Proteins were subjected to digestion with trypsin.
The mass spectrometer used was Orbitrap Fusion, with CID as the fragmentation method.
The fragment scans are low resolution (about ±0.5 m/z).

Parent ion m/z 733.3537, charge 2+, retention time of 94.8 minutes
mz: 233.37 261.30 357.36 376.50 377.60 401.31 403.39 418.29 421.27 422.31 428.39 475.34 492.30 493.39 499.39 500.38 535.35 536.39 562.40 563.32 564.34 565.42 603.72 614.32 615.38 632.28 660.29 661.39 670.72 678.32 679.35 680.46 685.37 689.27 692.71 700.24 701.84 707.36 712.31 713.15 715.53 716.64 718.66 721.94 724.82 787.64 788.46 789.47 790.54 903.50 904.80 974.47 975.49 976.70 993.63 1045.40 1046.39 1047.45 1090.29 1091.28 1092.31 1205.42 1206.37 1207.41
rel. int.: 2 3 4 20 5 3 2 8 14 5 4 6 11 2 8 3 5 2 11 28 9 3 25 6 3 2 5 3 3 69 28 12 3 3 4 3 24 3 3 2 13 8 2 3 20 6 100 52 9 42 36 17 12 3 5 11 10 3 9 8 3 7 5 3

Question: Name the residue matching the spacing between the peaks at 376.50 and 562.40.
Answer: Observed 185.90, residue mass 186.08, matched to tryptophan (W).

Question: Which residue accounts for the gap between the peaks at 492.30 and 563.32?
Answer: The gap comes to 71.02. The residue that fits is alanine (A), residue mass 71.04.

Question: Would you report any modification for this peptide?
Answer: Yes, the peptide carries oxidation on M1, carbamidomethylation on C3 and a TMT 6/10/11-plex tag on K10.

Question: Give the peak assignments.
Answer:
261.30: b2
376.50: y1
377.60: y1 M+1
403.39: b3-H2O
421.27: b3
422.31: b3 M+1
492.30: b4
493.39: b4 M+1
535.35: a5
562.40: y2
563.32: b5
564.34: b5 M+1
603.72: y8²⁺
660.29: b6-H2O
661.39: b6-H2O M+1
678.32: b6
679.35: b6 M+1
788.46: y4
789.47: y4 M+1
903.50: y5
974.47: y6
975.49: y6 M+1
1045.40: y7
1090.29: b9

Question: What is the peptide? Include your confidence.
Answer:
1) M[+15.9949]LC[+57.0215]AADPEWK[+229.1629], 99%

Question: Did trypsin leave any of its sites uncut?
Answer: None.

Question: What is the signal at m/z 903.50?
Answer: That's y5 at m/z 903.50, in other words the last 5 residues (DPEWK), charge 1+.